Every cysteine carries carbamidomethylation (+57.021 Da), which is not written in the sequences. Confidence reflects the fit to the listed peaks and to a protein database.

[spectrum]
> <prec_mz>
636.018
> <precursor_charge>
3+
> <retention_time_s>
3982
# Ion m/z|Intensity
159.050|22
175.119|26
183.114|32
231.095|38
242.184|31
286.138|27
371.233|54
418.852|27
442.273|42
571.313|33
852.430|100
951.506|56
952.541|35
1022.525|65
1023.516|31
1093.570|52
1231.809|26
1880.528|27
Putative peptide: IKEVTELAAVSGHEAPVR, 99%
Modified residues: none; Molecular formula: C83H140N24O27; Monoisotopic mass: 1905.0320 Da; Cleavages seen: 9 of 17; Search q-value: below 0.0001; Protein match: Glutamyl-aminopeptidase (pepA, A0A0H2URN4); Protein positions: 8-25; Observed mass: 1905.032 Da; Order not shown by the fragments: I1-K2, V4-L7, S11-H13, A15-V17
Marked peaks:
175.119 → y1
442.273 → y4
571.313 → y5
852.430 → y8
951.506 → y9
1022.525 → y10
1093.570 → y11
242.184 → b2
371.233 → b3
231.095 → internal TE

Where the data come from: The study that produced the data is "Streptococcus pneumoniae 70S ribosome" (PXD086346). Organism: Streptococcus pneumoniae TIGR4. Protein digestion was performed with trypsin. MS/MS acquired on Q Exactive HF.